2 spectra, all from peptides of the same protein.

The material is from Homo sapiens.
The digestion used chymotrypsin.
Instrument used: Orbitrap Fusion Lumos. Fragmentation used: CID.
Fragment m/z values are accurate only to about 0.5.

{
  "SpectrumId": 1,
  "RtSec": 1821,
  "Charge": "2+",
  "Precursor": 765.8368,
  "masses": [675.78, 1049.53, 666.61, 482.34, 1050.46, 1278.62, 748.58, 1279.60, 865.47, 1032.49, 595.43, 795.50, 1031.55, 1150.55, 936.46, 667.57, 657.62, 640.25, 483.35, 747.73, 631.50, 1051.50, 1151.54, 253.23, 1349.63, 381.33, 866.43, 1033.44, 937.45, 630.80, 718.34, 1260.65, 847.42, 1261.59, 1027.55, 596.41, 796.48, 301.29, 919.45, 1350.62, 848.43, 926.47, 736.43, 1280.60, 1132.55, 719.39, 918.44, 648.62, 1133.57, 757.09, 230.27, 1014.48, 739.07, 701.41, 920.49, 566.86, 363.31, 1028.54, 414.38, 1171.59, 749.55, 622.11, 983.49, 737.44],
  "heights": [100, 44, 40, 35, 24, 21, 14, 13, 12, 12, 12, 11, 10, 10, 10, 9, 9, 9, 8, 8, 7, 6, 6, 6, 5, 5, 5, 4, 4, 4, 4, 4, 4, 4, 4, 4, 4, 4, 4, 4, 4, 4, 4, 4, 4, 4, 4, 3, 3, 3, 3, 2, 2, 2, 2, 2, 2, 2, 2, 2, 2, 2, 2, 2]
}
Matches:
1. SNGTGSTMEALTQAY (near certain, 99%)
Assigned peaks: [(253.23, "y2"), (381.33, "y3"), (482.34, "y4"), (595.43, "y5"), (666.61, "y6"), (795.50, "y7"), (926.47, "y8"), (1027.55, "y9"), (1171.59, "y11"), (736.43, "b8"), (865.47, "b9"), (936.46, "b10"), (1049.53, "b11"), (1150.55, "b12"), (1278.62, "b13"), (1349.63, "b14"), (363.31, "y3-H2O"), (718.34, "b8-H2O"), (847.42, "b9-H2O"), (918.44, "b10-H2O"), (919.45, "b10-NH3"), (1031.55, "b11-H2O"), (1032.49, "b11-NH3"), (1132.55, "b12-H2O"), (1260.65, "b13-H2O"), (757.09, "p-H2O^2"), (483.35, "y4 M+1"), (596.41, "y5 M+1"), (667.57, "y6 M+1"), (737.44, "b8 M+1"), (796.48, "y7 M+1"), (866.43, "b9 M+1"), (920.49, "b10-NH3 M+1"), (937.45, "b10 M+1"), (1028.54, "y9 M+1"), (1033.44, "b11-NH3 M+1"), (1050.46, "b11 M+1"), (1151.54, "b12 M+1"), (1279.60, "b13 M+1"), (1350.62, "b14 M+1")]

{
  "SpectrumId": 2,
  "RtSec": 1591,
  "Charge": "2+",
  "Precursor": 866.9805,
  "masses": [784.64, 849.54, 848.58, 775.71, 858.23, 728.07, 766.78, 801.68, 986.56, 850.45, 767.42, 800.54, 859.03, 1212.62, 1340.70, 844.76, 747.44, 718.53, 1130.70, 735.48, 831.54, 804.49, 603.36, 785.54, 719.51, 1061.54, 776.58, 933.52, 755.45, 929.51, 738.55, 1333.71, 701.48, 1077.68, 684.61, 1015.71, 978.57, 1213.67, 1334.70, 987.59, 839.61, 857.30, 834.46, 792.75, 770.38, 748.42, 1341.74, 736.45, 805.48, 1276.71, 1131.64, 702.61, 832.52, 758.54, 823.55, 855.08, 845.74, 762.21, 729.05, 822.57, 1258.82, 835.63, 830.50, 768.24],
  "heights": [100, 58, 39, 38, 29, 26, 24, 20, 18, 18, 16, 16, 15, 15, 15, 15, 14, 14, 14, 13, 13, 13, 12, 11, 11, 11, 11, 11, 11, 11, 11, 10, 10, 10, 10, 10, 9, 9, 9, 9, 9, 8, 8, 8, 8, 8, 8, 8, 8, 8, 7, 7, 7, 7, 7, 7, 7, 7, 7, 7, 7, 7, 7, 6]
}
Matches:
1. GNVVSAKVFIDKQTNL (near certain, 99%)
Assigned peaks: [(603.36, "y5"), (718.53, "y6"), (831.54, "y7"), (978.57, "y8"), (1077.68, "y9"), (1276.71, "y11"), (755.45, "b8"), (1015.71, "b10"), (1130.70, "b11"), (701.48, "y6-NH3"), (738.55, "b8-NH3"), (858.23, "p-H2O^2"), (832.52, "y7 M+1"), (1131.64, "b11 M+1")]

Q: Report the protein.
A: CUGBP Elav-like family member 1 (CELF1, Q92879).

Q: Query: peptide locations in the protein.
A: SNGTGSTMEALTQAY (349-363), GNVVSAKVFIDKQTNL (425-440).

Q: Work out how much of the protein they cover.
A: Coverage by residue: 31 of 486 (6%).